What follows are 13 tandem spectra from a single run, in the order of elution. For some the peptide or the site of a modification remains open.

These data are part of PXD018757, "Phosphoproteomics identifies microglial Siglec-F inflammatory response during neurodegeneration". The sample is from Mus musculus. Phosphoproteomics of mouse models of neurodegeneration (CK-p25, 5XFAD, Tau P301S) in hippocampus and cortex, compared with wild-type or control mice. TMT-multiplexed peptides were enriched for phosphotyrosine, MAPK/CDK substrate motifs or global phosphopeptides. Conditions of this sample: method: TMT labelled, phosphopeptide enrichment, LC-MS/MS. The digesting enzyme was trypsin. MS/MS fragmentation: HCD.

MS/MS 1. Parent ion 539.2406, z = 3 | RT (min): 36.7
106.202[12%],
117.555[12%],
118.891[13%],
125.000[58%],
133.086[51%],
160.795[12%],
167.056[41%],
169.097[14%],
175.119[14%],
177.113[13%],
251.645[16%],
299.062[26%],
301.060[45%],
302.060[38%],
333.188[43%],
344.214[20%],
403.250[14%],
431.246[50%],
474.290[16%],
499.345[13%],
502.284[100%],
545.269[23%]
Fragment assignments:
175.119	y1
333.188	y3
545.269	y5
344.214	b1
431.246	b2
502.284	b3
403.250	a2
474.290	a3
169.097	int. AP
Peptide call: [TMT6plex]-NSAPASM[Oxidation]S[Phospho]PDGTR - 80%; [TMT6plex]-NSAPAS[Phospho]M[Oxidation]SPDGTR - 20%
Positional isomers that this scan does not fully resolve.

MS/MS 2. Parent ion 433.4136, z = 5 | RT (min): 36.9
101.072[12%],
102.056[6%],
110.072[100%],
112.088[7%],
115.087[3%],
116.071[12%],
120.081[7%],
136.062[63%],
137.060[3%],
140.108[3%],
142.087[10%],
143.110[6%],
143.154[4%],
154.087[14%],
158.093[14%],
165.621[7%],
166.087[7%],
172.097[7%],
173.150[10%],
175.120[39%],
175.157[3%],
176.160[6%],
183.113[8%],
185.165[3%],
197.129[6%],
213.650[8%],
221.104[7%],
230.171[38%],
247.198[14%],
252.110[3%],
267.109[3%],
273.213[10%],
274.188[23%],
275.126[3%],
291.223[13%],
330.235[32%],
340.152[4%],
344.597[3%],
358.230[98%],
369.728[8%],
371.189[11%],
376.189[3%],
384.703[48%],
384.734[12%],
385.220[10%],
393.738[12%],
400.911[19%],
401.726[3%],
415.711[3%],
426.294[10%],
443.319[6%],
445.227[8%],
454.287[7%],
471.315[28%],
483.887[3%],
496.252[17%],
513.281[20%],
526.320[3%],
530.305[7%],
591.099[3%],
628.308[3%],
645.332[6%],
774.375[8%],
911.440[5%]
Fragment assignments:
175.120	y1
274.188	y2
530.305	y4
645.332	y5
774.375	y6
911.440	y7
358.230	b1
471.315	b2
158.093	y1-NH3
385.220	y3-NH3
513.281	y4-NH3
628.308	y5-NH3
454.287	b2-NH3
330.235	a1
443.319	a2
252.110	int. NH
267.109	int. HE
275.126	int. HH
101.072	imm(Q)
102.056	imm(E)
110.072	imm(H)
112.088	imm(R-NH3)
230.171	tag ion
Peptide call: [TMT6plex]-QLVM[Oxidation]NHM[Oxidation]HHEDQQVR - 99%

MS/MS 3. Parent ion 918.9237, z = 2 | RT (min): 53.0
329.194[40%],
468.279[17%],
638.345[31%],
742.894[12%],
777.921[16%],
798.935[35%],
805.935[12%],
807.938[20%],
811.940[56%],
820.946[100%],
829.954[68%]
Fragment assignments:
329.194	y3
468.279	b2
638.345	b4-H3PO4
Peptide call: [TMT6plex]-THTS[Phospho]PPRAPSS[Phospho]PGR - 45%

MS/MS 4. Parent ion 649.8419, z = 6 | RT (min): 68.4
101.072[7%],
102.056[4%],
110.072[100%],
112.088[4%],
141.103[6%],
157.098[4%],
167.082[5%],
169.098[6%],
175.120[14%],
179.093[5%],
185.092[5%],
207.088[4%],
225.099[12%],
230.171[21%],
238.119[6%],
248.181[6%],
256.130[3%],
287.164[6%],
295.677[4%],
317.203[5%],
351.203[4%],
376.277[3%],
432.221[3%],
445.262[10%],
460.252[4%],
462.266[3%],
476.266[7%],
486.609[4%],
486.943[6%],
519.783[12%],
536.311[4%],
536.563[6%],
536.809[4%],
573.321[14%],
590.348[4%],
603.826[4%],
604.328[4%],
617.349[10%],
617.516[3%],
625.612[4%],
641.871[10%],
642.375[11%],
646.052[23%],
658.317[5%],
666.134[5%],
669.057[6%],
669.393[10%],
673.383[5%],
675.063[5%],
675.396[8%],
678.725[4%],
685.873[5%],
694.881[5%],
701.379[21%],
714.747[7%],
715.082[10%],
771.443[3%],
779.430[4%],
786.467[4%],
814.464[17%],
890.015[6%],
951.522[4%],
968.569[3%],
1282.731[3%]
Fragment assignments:
175.120	y1
432.221	y3
658.317	y5
1282.731	y9
641.871	y9^2
968.569	y13^2
646.052	y13^3
317.203	b1
445.262	b2
573.321	b3
701.379	b4
814.464	b5
951.522	b6
476.266	b6^2
519.783	b7^2
603.826	b9^2
694.881	b11-H3PO4^2
673.383	a4
786.467	a5
141.103	int. PA-CO
157.098	int. SP-CO
167.082	int. SP-H2O
169.098	int. PA
185.092	int. SP
207.088	int. HS-H2O
225.099	int. HS
238.119	int. SPA-H2O
256.130	int. SPA
101.072	imm(Q)
102.056	imm(E)
110.072	imm(H)
112.088	imm(R-NH3)
230.171	tag ion
604.328	b9^2 isotope
642.375	y9^2 isotope
Peptide call: [TMT6plex]-SQQQLHSPALS[Phospho]PAHS[Phospho]PAK[TMT6plex]QPLGK[TMT6plex]PEQER - 95%

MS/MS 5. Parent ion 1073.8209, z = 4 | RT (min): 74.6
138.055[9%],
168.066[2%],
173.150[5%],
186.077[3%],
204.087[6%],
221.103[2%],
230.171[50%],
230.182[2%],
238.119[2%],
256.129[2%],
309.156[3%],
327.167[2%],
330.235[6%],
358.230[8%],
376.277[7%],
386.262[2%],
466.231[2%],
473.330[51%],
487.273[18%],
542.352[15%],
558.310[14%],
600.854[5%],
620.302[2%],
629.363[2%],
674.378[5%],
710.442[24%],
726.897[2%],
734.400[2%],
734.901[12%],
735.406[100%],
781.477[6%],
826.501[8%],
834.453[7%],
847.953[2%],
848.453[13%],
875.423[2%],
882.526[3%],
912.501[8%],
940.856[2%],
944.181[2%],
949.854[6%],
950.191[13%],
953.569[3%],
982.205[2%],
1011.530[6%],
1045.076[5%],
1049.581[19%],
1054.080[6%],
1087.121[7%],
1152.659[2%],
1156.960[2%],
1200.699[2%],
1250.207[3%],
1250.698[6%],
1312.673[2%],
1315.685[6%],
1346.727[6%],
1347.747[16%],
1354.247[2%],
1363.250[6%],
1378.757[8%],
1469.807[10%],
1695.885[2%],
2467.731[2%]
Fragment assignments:
376.277	y1
473.330	y2
358.230	b1
487.273	b2
558.310	b3
1200.699	b7
600.854	b7^2
629.363	b8^2
1469.807	b10
735.406	b10^2
1695.885	b12
848.453	b12^2
1011.530	b15^2
949.854	b21^3
982.205	b22^3
542.352	y3-H3PO4
710.442	y5-H3PO4
781.477	y6-H3PO4
882.526	y7-H3PO4
953.569	y8-H3PO4
1250.698	y11-H3PO4
1347.747	y12-H3PO4
674.378	y12-H3PO4^2
1087.121	y18-H3PO4^2
1250.207	y21-H3PO4^2
1363.250	y23-H3PO4^2
726.897	b10-NH3^2
330.235	a1
238.119	int. APS-H2O
256.129	int. APS
309.156	int. NPP
327.167	int. PTQ
466.231	int. PPEAA
826.501	int. PGTVK[TMT6plex]N
230.171	tag ion
950.191	b21^3 isotope
Peptide call: [TMT6plex]-QEAPSTK[TMT6plex]GPDPEPTQPGTVK[TMT6plex]NPPEAATAPAS[Phospho]PK[TMT6plex] - 99%

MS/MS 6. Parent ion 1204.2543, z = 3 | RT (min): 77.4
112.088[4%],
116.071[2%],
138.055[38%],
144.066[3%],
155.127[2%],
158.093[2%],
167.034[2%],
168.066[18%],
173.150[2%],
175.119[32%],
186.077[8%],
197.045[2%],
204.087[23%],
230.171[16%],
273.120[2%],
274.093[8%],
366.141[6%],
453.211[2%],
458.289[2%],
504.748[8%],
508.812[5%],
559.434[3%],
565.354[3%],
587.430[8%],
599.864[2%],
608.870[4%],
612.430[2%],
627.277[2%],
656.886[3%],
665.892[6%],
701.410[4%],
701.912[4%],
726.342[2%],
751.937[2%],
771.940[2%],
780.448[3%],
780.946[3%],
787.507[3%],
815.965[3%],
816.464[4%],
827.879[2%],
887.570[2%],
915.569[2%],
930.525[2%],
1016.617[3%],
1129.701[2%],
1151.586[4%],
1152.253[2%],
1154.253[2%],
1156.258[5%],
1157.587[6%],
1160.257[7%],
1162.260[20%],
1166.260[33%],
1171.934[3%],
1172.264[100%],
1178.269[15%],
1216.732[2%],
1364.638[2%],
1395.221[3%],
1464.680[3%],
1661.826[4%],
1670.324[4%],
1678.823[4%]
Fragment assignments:
175.119	y1
453.211	y3
627.277	y5
726.342	y6
587.430	b1
787.507	b3
915.569	b5
458.289	b5^2
1016.617	b6
508.812	b6^2
1129.701	b7
565.354	b7^2
1216.732	b8
608.870	b8^2
665.892	b9^2
701.410	b10^2
751.937	b11^2
780.448	b12^2
815.965	b13^2
158.093	y1-NH3
273.120	y2-NH3
504.748	y9-H3PO4^2
827.879	y16-H3PO4^2
599.864	b8-H2O^2
656.886	b9-H2O^2
771.940	b12-NH3^2
559.434	a1
887.570	a5
112.088	imm(R-NH3)
230.171	tag ion
701.912	b10^2 isotope
780.946	b12^2 isotope
816.464	b13^2 isotope
Peptide call: [TMT6plex]-K[TMT6plex]AEGATLSNATGAVESTSQAGDRGS[Phospho]VSSYDR - 85%

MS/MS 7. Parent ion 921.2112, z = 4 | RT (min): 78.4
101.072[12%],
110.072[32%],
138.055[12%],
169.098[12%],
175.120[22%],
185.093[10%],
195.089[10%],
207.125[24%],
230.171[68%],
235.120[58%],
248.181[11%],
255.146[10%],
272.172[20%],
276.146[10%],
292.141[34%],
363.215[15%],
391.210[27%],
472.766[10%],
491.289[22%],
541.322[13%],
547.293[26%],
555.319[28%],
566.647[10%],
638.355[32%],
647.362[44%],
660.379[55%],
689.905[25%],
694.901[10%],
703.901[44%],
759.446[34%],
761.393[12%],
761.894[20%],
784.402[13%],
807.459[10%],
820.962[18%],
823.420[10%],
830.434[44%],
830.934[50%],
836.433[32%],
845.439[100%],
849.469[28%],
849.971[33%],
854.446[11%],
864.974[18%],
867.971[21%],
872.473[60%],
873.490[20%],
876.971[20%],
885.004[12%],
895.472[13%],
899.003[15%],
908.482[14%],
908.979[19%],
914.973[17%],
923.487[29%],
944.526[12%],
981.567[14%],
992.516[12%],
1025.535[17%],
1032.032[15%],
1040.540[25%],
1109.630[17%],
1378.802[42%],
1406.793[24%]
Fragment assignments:
175.120	y1
272.172	y2
547.293	y5
992.516	b7
1032.032	b18^2
255.146	y2-NH3
784.402	y8-H3PO4
761.393	y16-H3PO4^2
845.439	y18-H3PO4^2
923.487	y20-H3PO4^2
1040.540	y22-H3PO4^2
981.567	b8-H3PO4
491.289	b8-H3PO4^2
1109.630	b9-H3PO4
555.319	b9-H3PO4^2
647.362	b11-H3PO4^2
1406.793	b12-H3PO4
703.901	b12-H3PO4^2
820.962	b14-H3PO4^2
849.469	b15-H3PO4^2
899.003	b16-H3PO4^2
292.141	int. PHG
391.210	int. PHGV
101.072	imm(Q)
110.072	imm(H)
230.171	tag ion
761.894	y16-H3PO4^2 isotope
849.971	b15-H3PO4^2 isotope
Peptide call: [TMT6plex]-AS[Phospho]RPLSASQPSLPHGVPAPSPAASARPAS[Phospho]SSTPR - 25%; [TMT6plex]-AS[Phospho]RPLSASQPSLPHGVPAPSPAASARPASSST[Phospho]PR - 15%; [TMT6plex]-ASRPLS[Phospho]ASQPSLPHGVPAPSPAASARPAS[Phospho]SSTPR - 10%; [TMT6plex]-ASRPLS[Phospho]ASQPSLPHGVPAPSPAASARPASSST[Phospho]PR - 5%
Positional isomers that this scan does not fully resolve.

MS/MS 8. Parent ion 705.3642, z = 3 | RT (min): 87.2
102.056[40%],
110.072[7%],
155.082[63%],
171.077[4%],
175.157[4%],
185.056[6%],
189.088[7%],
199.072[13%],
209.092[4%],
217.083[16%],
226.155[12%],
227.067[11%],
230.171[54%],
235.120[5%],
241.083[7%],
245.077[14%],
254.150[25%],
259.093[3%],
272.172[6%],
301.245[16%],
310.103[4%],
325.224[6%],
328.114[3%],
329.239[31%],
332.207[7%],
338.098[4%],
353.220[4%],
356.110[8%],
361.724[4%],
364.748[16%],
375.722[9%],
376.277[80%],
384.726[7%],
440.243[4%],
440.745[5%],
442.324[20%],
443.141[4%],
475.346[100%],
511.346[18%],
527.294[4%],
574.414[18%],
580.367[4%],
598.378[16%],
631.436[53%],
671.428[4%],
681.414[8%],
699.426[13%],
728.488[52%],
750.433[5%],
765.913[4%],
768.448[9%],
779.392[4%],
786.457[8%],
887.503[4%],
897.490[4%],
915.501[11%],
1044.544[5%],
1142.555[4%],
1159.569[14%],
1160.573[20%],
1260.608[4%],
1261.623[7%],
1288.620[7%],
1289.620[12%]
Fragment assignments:
376.277	y1
475.346	y2
574.414	y3
631.436	y4
728.488	y5
364.748	y5^2
329.239	b1
442.324	b2
511.346	b3-H3PO4
598.378	b4-H3PO4
699.426	b5-H3PO4
779.392	b5-H2O
786.457	b6-H3PO4
915.501	b7-H3PO4
1044.544	b8-H3PO4
1159.569	b9-H3PO4
1288.620	b10-H3PO4
301.245	a1
155.082	int. PG
171.077	int. ST-H2O
189.088	int. ST
199.072	int. SE-H2O
217.083	int. SE
227.067	int. ED-H2O
241.083	int. EE-H2O
245.077	int. ED
254.150	int. PGV
259.093	int. EE
353.220	int. PGVV
102.056	imm(E)
230.171	tag ion
1160.573	b9-H3PO4 isotope
Peptide call: [TMT6plex]-VLS[Phospho]STSEEDEPGVVK[TMT6plex] - 85%; [TMT6plex]-VLSS[Phospho]TSEEDEPGVVK[TMT6plex] - 10%
Positional isomers that this scan does not fully resolve.

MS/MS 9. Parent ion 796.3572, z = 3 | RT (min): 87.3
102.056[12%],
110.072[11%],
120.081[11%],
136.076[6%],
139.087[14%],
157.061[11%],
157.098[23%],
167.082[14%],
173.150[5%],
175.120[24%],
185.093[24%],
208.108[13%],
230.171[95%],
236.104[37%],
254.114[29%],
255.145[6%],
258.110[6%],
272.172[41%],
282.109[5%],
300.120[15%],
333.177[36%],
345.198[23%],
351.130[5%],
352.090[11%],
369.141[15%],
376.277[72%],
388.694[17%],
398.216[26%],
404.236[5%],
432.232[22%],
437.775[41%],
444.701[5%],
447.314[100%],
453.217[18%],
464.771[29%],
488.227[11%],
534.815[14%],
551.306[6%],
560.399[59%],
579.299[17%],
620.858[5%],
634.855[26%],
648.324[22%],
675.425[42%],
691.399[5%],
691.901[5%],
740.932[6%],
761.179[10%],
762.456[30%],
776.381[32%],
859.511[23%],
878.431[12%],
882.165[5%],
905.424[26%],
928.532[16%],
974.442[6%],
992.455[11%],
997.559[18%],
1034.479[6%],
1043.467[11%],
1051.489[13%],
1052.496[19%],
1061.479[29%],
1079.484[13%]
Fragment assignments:
376.277	y1
447.314	y2
560.399	y3
675.425	y4
762.456	y5
859.511	y6
345.198	b1
432.232	b2
579.299	b3
928.532	y7-H3PO4
464.771	y7-H3PO4^2
648.324	b4-H3PO4
776.381	b5-H3PO4
905.424	b6-H3PO4
992.455	b7-H3PO4
1079.484	b8-H3PO4
404.236	a2
551.306	a3
157.098	int. SP-CO
167.082	int. SP-H2O
185.093	int. SP
258.110	int. QE
282.109	int. PSD-H2O
300.120	int. PSD
352.090	int. PSS[Phospho]
102.056	imm(E)
120.081	imm(F)
230.171	tag ion
Peptide call: [TMT6plex]-DSFS[Phospho]QESSPSS[Phospho]PSDLAK[TMT6plex] - 95%

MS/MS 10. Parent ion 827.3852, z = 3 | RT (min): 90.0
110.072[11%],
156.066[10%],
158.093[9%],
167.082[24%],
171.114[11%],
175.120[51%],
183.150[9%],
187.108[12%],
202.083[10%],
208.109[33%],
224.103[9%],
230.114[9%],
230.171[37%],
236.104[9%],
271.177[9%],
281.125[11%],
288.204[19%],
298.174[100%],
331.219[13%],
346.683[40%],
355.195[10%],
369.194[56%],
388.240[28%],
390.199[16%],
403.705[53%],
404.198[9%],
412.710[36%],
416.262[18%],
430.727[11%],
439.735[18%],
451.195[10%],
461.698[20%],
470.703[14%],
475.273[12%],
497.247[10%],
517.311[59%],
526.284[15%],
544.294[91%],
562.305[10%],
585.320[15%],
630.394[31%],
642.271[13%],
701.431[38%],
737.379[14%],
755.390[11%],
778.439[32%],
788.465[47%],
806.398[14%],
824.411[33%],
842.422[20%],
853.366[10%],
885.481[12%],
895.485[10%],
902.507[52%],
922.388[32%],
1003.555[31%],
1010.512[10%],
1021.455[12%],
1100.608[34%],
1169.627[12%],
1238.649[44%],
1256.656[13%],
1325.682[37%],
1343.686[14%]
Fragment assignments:
175.120	y1
288.204	y2
416.262	y3
517.311	y4
630.394	y5
701.431	y6
788.465	y7
902.507	y8
1003.555	y9
1100.608	y10
331.219	b1
388.240	b2
475.273	b3
642.271	b4
853.366	b6
158.093	y1-NH3
271.177	y2-NH3
885.481	y8-NH3
1169.627	y11-H3PO4
585.320	y11-H3PO4^2
1256.656	y12-H3PO4
1343.686	y13-H3PO4
544.294	b4-H3PO4
755.390	b6-H3PO4
842.422	b7-H3PO4
922.388	b7-H2O
1021.455	b8-H2O
187.108	int. SV
202.083	int. NS
230.114	int. TQ
230.171	tag ion
Peptide call: [TMT6plex]-TGSS[Phospho]PNSVSSS[Phospho]PTNSAITQLR - 95%

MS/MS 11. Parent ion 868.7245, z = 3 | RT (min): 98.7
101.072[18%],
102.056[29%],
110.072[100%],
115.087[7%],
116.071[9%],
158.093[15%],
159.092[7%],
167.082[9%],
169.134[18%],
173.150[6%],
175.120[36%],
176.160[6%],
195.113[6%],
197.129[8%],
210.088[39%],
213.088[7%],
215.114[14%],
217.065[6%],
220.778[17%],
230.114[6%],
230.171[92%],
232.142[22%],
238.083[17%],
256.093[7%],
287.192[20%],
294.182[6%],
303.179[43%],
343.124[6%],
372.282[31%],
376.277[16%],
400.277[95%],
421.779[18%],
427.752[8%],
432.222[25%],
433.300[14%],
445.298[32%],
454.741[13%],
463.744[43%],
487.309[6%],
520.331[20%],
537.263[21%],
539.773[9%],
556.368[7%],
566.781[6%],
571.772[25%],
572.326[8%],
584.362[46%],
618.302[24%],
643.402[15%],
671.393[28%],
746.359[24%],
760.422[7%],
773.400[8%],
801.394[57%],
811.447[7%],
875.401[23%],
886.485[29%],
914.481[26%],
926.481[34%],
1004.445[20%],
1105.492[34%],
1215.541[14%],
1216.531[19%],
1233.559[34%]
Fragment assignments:
175.120	y1
232.142	y2
303.179	y3
432.222	y4
618.302	y5
746.359	y6
875.401	y7
1004.445	y8
1105.492	y9
1233.559	y10
287.192	b1
400.277	b2
584.362	b4
671.393	b5
158.093	y1-NH3
215.114	y2-NH3
1215.541	y10-H2O
1216.531	y10-NH3
811.447	b7-H3PO4
926.481	b8-H3PO4
372.282	a2
556.368	a4
643.402	a5
230.114	int. QT
101.072	imm(Q)
102.056	imm(E)
159.092	imm(W)
230.171	tag ion
Peptide call: [TMT6plex]-GLPSSAS[Phospho]DM[Oxidation]SLQTEEQWEAGR - 90%; [TMT6plex]-GLPSS[Phospho]ASDM[Oxidation]SLQTEEQWEAGR - 5%
Positional isomers that this scan does not fully resolve.

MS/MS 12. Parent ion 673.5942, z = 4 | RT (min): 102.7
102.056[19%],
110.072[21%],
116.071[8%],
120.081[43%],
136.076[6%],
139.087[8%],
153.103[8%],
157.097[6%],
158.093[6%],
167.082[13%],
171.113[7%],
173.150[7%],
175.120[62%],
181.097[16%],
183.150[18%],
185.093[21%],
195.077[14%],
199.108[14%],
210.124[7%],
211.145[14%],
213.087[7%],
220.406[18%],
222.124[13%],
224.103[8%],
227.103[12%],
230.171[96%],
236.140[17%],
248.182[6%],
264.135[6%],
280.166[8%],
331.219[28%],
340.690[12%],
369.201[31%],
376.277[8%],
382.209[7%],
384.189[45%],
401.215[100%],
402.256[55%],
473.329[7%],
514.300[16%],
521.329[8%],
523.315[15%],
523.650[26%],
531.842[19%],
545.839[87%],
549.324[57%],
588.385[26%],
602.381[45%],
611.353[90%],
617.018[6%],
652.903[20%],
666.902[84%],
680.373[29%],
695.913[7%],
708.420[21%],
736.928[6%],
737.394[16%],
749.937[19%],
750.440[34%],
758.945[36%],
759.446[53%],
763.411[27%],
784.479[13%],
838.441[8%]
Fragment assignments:
175.120	y1
401.215	y3
514.300	y4
611.353	y5
331.219	b1
402.256	b2
549.324	b3
545.839	b6^2
602.381	b7^2
666.902	b8^2
158.093	y1-NH3
384.189	y3-NH3
680.373	y6-H3PO4
340.690	y6-H3PO4^2
708.420	b9-H3PO4^2
758.945	b10-H3PO4^2
521.329	a3
157.097	int. PS-CO
167.082	int. PS-H2O
171.113	int. TP-CO
181.097	int. TP-H2O
183.150	int. PL-CO
185.093	int. PS
199.108	int. TP
211.145	int. PL
227.103	int. PE
784.479	int. PSK[TMT6plex]LE
102.056	imm(E)
120.081	imm(F)
230.171	tag ion
759.446	b10-H3PO4^2 isotope
Peptide call: [TMT6plex]-TAFPSK[TMT6plex]LET[Phospho]TPTTS[Phospho]PLPER - 65%; [TMT6plex]-TAFPSK[TMT6plex]LETT[Phospho]PTTS[Phospho]PLPER - 30%
Positional isomers that this scan does not fully resolve.

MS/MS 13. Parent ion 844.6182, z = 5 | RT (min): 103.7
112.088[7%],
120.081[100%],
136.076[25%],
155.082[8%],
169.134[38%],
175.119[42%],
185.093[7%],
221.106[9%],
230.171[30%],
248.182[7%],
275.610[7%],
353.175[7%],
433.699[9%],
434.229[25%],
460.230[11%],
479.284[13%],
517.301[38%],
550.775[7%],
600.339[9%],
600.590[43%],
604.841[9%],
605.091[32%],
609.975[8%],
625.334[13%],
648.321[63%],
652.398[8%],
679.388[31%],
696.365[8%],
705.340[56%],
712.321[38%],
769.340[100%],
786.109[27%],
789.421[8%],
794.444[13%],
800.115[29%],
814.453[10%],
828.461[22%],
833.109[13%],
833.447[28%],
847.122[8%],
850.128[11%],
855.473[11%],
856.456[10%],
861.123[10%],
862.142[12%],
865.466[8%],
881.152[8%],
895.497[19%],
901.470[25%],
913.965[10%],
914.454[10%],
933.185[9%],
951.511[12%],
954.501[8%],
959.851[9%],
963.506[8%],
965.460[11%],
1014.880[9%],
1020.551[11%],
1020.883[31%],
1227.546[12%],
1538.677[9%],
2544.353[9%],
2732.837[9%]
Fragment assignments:
175.119	y1
679.388	y6
517.301	y9^2
913.965	y17^2
434.229	b2
712.321	b4
769.340	b5
965.460	b7
1227.546	b9
648.321	b4-CH4SO
705.340	b5-CH4SO
901.470	b7-CH4SO
112.088	imm(R-NH3)
120.081	imm(F)
136.076	imm(Y)
230.171	tag ion
Peptide call: [TMT6plex]-GM[Oxidation]YDGPVFDLTTT[Phospho]PK[TMT6plex]GGTPAGSTRGS[Phospho]PTRPNPPVR - 25%; [TMT6plex]-GM[Oxidation]YDGPVFDLTTTPK[TMT6plex]GGT[Phospho]PAGSTRGS[Phospho]PTRPNPPVR - 20%; [TMT6plex]-GM[Oxidation]YDGPVFDLT[Phospho]TTPK[TMT6plex]GGTPAGSTRGS[Phospho]PTRPNPPVR - 10%; [TMT6plex]-GM[Oxidation]YDGPVFDLTT[Phospho]TPK[TMT6plex]GGTPAGSTRGS[Phospho]PTRPNPPVR - 5%
Positional isomers that this scan does not fully resolve.